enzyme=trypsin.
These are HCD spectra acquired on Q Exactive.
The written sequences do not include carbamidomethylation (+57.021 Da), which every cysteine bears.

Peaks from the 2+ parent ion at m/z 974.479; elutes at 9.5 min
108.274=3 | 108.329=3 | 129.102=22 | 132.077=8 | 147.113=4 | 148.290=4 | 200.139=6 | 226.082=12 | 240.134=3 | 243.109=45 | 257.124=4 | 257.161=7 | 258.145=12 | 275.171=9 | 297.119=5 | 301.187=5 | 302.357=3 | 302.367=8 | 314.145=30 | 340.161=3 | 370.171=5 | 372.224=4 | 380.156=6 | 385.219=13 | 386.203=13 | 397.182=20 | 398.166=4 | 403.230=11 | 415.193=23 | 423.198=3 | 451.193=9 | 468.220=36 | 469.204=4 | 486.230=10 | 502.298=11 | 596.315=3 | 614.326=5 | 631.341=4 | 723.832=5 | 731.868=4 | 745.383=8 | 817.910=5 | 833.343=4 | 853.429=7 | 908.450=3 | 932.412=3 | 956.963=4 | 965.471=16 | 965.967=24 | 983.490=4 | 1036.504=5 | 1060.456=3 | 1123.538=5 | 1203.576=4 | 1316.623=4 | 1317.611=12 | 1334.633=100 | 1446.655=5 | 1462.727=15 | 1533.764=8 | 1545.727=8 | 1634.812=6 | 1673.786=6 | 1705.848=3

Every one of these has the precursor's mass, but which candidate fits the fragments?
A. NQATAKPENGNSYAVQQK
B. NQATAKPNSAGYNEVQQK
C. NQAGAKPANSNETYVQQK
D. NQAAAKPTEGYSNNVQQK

Answer: B (NQATAKPNSAGYNEVQQK).

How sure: 99%
Peak identities: y1 147.113, y2 275.171, y3 403.230, y4 502.298, y5 631.341, y6 745.383, y7 908.450, y8 965.471, y9 1036.504, y10 1123.538, y12 1334.633, y13 1462.727, y13²⁺ 731.868, y14 1533.764, y15 1634.812, y15²⁺ 817.910, y16 1705.848, y16²⁺ 853.429, b2 243.109, b3 314.145, b4 415.193, b5 486.230, b6 614.326, b10 983.490, b12 1203.576, b13 1317.611, b14 1446.655, b14²⁺ 723.832, b15 1545.727, b16 1673.786, y1-H2O 129.102, y2-H2O 257.161, y2-NH3 258.145, y3-H2O 385.219, y3-NH3 386.203, y12-H2O 1316.623, b2-NH3 226.082, b3-NH3 297.119, b4-H2O 397.182, b4-NH3 398.166, b5-H2O 468.220, b5-NH3 469.204, b6-H2O 596.315, precursor-NH3²⁺ 965.967, AK internal 200.139, QQ internal 257.124, TAK internal 301.187, PNSA internal 370.171, ATAK internal 372.224